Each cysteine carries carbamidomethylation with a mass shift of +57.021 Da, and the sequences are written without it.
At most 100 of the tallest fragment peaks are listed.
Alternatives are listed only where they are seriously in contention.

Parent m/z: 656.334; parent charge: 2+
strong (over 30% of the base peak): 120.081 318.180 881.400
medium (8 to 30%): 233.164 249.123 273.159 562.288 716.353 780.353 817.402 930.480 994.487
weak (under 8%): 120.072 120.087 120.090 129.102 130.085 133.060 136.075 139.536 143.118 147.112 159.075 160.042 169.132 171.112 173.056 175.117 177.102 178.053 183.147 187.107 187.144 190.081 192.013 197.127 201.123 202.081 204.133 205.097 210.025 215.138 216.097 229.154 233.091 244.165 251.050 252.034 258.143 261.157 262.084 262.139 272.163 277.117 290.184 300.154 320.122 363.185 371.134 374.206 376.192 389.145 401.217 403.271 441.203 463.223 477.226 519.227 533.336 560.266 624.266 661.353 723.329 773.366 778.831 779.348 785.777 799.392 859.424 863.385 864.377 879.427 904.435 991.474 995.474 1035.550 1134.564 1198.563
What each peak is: y1 147.112 | y2 262.139 | y3 363.185 | y4 477.226 | y5 624.266 | y6 723.329 | y7 780.353 | y8 881.400 | y8²⁺ 441.203 | y9 994.487 | y11 1198.563 | b2 171.112 | b3 318.180 | y1-H2O 129.102 | y1-NH3 130.085 | y5-CH4SO 560.266 | y7-CH4SO 716.353 | y8-CH4SO 817.402 | y8-H2O 863.385 | y8-NH3 864.377 | y9-CH4SO 930.480 | a2 143.118 | a3 290.184 | TG internal 159.075 | GF-CO internal 177.102 | IT-CO internal 187.144 | IT-H2O internal 197.127 | GF internal 205.097 | IT internal 215.138 | NT internal 216.097 | FI-CO internal 233.164 | TGV internal 258.143 | FI internal 261.157 | M[Oxidation]N internal 262.084 | immonium F 120.081
Leading candidate: LGFITGVM[Oxidation]NTDK (secure)
Modified residues: oxidation on M8; Calculated mass: 1310.6540 Da; Intensity explained: 70%; Bond coverage: 11 of 11; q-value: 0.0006; Protein match: Vacuolar proton translocating ATPase 100 kDa subunit (vatM, Q54E04); Protein positions: 182-193; Precursor neutral mass: 1310.653 Da; Order taken from the database: none

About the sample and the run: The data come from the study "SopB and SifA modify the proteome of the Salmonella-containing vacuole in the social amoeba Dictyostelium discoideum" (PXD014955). Species listed for the study: Dictyostelium discoideum and Salmonella enterica subsp. enterica serovar Typhimurium str. 14028S. Sample conditions: fraction: gel slice 1. Peptides were generated by digestion with trypsin. The mass spectrometer used was Q Exactive, with HCD as the fragmentation method.